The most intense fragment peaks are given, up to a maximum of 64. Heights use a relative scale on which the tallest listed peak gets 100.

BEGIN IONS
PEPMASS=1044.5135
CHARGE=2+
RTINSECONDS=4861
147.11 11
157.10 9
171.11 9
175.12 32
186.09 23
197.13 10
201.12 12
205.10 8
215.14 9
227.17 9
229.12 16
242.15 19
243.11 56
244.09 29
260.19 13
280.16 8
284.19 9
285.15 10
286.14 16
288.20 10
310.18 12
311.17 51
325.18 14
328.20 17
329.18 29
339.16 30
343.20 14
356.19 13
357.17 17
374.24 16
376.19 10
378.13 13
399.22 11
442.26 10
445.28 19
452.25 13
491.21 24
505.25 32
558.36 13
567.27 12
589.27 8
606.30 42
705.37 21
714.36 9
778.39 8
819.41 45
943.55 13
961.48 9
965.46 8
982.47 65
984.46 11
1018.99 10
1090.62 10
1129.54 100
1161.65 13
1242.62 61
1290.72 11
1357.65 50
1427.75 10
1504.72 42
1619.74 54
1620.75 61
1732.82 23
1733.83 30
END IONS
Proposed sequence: ANGLLDFDIFYNVTGC[+57.0215]LR
Match confidence: 0.99
Elemental formula: C94H142N24O28S | Calculated mass: 2087.0146 Da | Error: -1.0 ppm | Cleavages seen: 15 of 17 | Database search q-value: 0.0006
Ion assignments: 175.12 (y1 +R); 288.20 (y2 +L); 505.25 (y4 +GC[+57.0215]); 606.30 (y5 +T); 705.37 (y6 +V); 819.41 (y7 +N); 982.47 (y8 +Y); 1129.54 (y9 +F); 1242.62 (y10 +I); 1357.65 (y11 +D); 1504.72 (y12 +F); 1619.74 (y13 +D); 1732.82 (y14 +L); 186.09 (b2 +AN); 243.11 (b3 +G); 356.19 (b4 +L); 589.27 (y5-NH3); 339.16 (b4-NH3); 452.25 (b5-NH3); 567.27 (b6-NH3); 328.20 (a4); 171.11 (GL internal); 201.12 (VT internal); 227.17 (LL internal); 229.12 (LD internal); 284.19 (GLL internal); 285.15 (NGL internal); 376.19 (LDF internal); 378.13 (DFD internal); 399.22 (GLLD internal); 491.21 (LDFD internal); 1620.75 (y13 isotope); 1733.83 (y14 isotope)

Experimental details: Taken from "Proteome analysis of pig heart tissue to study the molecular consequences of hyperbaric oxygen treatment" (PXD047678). Sample: Sus scrofa domesticus. Heart tissue minced, Triton X-100 extraction into pellet (myofilaments) and supernatant, SDS solubilisation, FASP digestion, C18/SCX stage-tip fractionation; nanoLC-MS/MS on Q Exactive, C18 column, data-dependent acquisition, positive mode. Experimental condition: material: heart tissue (left ventricle); treatment: control (normobaric ventilation); extract: Triton X-100 soluble supernatant. Digestion was done with trypsin. Spectra from Q Exactive, fragmentation method HCD.